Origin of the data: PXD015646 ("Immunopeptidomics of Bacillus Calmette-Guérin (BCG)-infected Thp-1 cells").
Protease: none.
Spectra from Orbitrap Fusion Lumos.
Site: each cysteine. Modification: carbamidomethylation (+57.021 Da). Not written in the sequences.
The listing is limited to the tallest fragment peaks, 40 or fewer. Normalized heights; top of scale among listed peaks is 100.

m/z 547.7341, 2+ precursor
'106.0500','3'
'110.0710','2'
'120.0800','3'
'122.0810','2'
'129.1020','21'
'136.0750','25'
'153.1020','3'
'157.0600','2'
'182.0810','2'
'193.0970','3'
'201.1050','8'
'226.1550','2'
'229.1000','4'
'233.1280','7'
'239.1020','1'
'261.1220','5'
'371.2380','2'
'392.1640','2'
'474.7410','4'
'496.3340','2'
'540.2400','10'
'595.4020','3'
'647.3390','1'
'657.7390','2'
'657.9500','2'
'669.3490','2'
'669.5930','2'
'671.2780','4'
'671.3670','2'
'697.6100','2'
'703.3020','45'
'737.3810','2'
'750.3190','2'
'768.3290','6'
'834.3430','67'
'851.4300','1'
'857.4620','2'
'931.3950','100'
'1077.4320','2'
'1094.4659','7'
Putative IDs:
  YPMYSRDY (confidence 99%)
PTMs: none; Molecular formula: C50H67N11O15S; Precursor mass error: -0.2 ppm; Matched intensity: 77%; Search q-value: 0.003; Protein match: StAR-related lipid transfer protein 7, mitochondrial (STARD7, Q9NQZ5); Order not fixed by the main ion series: S5-D7
Fragment assignments: 136.0750: imm Y, 182.0810: y1, 201.1050: internal PM-CO, 229.1000: internal PM, 233.1280: a2, 261.1220: b2, 392.1640: b3, 540.2400: y4, 703.3020: y5, 750.3190: internal PMYSRD, 834.3430: y6, 931.3950: y7, 1094.4659: p